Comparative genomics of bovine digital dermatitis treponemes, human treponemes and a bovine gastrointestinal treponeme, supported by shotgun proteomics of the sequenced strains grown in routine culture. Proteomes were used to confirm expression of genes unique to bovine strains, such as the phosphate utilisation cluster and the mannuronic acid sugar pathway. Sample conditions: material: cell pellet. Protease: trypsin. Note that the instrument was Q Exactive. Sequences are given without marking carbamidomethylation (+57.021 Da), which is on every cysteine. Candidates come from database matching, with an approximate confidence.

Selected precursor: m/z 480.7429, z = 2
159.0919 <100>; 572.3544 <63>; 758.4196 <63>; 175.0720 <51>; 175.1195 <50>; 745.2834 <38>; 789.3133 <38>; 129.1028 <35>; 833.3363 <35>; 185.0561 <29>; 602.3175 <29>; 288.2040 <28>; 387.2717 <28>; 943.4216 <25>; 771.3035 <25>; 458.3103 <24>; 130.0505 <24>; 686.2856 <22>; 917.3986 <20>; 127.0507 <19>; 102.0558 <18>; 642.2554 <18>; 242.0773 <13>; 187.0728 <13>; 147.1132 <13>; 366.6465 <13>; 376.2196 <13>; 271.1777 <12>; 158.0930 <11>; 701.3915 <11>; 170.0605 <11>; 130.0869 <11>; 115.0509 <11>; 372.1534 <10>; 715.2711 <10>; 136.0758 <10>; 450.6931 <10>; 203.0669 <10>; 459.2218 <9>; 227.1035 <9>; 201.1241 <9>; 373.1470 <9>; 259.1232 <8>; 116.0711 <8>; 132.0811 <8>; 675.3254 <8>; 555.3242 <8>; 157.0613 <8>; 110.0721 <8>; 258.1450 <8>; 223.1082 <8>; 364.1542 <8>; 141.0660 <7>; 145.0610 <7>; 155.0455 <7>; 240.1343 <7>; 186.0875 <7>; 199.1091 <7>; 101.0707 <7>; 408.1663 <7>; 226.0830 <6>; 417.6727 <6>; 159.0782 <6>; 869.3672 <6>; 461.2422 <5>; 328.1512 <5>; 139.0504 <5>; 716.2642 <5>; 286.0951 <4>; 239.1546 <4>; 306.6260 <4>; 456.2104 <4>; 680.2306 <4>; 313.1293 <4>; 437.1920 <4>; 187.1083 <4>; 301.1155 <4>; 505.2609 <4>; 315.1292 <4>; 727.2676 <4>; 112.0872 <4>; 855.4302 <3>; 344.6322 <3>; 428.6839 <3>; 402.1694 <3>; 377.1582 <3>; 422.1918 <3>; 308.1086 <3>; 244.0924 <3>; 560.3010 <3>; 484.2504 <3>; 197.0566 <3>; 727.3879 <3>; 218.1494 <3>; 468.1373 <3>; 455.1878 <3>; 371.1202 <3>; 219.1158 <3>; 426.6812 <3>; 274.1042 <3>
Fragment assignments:
* 102.0558 = immonium E
* 112.0872 = immonium R-NH3
* 158.0930 = y1-NH3
* 175.0720 = a2
* 175.1195 = y1
* 185.0561 = b2-H2O
* 203.0669 = b2
* 242.0773 = b3-H2O
* 271.1777 = y2-NH3
* 274.1042 = SGE internal
* 288.2040 = y2
* 301.1155 = GEN internal
* 315.1292 = ENA internal
* 371.1202 = b4-H2O
* 372.1534 = GENA internal
* 387.2717 = y3
* 458.3103 = y4
* 555.3242 = y5-NH3
* 572.3544 = y5
* 701.3915 = y6
* 758.4196 = y7
Best match: DSGENAVIR
Match confidence: 0.99
Modified residues: none
Chemical formula: C38H65N13O16
Bonds covered: 7 of 8
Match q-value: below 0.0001
Neutral mass: 959.471 Da